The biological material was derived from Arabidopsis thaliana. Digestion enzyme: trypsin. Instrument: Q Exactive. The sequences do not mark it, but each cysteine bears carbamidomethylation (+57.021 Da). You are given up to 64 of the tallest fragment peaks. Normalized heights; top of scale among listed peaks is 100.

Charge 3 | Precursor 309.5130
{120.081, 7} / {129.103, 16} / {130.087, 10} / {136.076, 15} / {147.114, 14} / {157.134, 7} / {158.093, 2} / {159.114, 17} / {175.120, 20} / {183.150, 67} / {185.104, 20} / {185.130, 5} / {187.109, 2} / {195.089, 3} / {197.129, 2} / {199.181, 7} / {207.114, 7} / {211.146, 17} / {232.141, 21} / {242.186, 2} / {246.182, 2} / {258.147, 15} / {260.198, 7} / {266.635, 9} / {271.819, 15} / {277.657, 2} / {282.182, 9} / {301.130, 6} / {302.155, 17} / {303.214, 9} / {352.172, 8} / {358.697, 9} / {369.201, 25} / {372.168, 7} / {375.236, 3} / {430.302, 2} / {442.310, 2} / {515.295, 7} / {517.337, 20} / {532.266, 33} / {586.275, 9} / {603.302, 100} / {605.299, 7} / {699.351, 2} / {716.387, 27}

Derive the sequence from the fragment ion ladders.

The neutral mass of the precursor (m/z 309.5130, 3+) is 925.517 Da.

Here is the y series, read from the C-terminus and starting from water plus a proton (19.018):
y1 175.120: +156.102 = R
y2 232.141: +57.021 = G
y3 369.201: +137.060 = H
y4 532.266: +163.065 = Y
y5 603.302: +71.036 = A
y6 716.387: +113.085 = L/I
From the end of the y ladder to the whole peptide (MH+): 210.14 = a gap, perhaps L/I + P

Combined: <210.14>LAYHGR. These steps give only the mass of each gap. L is written for L/I.

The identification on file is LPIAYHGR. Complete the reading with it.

210.14: LP, 210.137 by calculation
Total: 925.513 Da calculated, 925.517 Da from the precursor.

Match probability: 0.99
Annotation: 136.076 (Imm-Y); 157.134 (internal IA-CO); 158.093 (y1-NH3); 175.120 (y1); 183.150 (a2); 185.104 (y3^2); 185.130 (internal IA); 195.089 (internal HG); 211.146 (b2); 232.141 (y2); 266.635 (y4^2); 271.819 (y7^3); 282.182 (internal PIA); 301.130 (internal YH); 302.155 (y5^2); 352.172 (y3-NH3); 358.697 (y6^2); 369.201 (y3); 372.168 (internal AYH); 532.266 (y4); 586.275 (y5-NH3); 603.302 (y5); 716.387 (y6)